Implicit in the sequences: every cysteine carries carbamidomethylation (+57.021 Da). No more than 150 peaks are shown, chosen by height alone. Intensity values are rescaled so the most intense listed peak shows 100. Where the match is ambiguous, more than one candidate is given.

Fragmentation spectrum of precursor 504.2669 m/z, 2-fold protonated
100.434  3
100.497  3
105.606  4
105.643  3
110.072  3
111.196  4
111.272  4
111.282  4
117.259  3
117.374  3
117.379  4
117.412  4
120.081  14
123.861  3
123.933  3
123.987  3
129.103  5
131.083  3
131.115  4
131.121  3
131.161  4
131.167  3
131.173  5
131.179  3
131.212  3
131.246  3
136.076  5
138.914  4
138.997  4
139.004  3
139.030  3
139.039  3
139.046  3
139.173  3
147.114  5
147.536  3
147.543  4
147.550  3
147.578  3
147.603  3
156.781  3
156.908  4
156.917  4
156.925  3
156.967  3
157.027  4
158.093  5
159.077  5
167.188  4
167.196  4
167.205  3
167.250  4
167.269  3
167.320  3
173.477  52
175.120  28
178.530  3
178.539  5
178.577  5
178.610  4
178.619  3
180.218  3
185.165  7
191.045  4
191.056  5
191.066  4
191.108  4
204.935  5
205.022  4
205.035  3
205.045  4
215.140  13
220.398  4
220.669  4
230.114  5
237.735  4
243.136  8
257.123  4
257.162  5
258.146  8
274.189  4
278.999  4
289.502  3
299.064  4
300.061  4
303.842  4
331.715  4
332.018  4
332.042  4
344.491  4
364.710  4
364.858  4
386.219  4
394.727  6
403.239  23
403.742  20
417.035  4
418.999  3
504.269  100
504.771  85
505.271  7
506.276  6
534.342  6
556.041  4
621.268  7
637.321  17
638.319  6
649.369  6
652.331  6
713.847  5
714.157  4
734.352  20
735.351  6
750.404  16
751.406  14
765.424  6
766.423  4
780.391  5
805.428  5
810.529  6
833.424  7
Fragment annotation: 175.12 [y1], 274.19 [y2], 534.34 [y4], 649.37 [y5], 403.24 [y6 2+], 621.27 [b5], 734.35 [b6], 833.42 [b7], 158.09 [y1-NH3], 257.16 [y2-NH3], 394.73 [y6-NH3 2+], 805.43 [a7], 504.27 [prec 2+], 120.08 [Imm-F], 403.74 [y6 2+ iso1], 504.77 [prec 2+ iso1], 505.27 [prec 2+ iso2], 735.35 [b6 iso1]
Suggested sequence: SDRDFLVR (very strong, 99%)
Mods: none; Elemental formula: C43H70N14O14; Monoisotopic mass: 1006.5196 Da; Mass error: -0.3 ppm; Protein: 2-isopropylmalate synthase (leuA, Q726X5); Protein's organism: Nitratidesulfovibrio vulgaris; Measured neutral mass: 1006.519 Da; Order not shown by the fragments: S1-D2

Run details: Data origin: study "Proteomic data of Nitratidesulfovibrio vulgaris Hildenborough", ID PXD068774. Material from Nitratidesulfovibrio vulgaris str. Hildenborough was analysed. Experimental condition: strain: Hildenborough DSM 644; material: whole cell pellet; treatment: no sulfamethoxazole; dose: 0 µM; medium: hydrogen, acetate, sulfate; time: day 31, late stationary phase; extract: tryptic digest of crude extract. Peptides were produced with trypsin as the protease. The mass spectrometer used was Orbitrap Fusion, with HCD as the fragmentation method.